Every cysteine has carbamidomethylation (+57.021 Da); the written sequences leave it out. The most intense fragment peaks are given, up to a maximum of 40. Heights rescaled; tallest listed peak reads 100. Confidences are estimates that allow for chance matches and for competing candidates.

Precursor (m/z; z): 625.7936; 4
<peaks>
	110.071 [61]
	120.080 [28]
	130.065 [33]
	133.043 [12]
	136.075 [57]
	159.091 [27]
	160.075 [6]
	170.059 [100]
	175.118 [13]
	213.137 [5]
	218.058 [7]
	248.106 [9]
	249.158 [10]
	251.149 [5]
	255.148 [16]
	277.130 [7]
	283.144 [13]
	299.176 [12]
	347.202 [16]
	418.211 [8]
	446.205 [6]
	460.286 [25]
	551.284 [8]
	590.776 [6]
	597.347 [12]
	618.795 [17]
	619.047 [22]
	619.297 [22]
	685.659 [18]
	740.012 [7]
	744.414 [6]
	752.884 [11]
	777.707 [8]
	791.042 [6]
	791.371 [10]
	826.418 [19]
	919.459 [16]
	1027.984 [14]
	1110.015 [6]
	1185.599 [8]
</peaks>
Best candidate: unidentified

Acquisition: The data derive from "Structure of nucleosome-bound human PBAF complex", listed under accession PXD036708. Sample from Homo sapiens. Sample details: strain: Expi293F; material: purified recombinant PBAF complex bound to acetylated nucleosome; treatment: DSS cross-linking with ADP-BeF3. enzyme=trypsin. The fragmentation method was HCD, and the measurements were made on Q Exactive.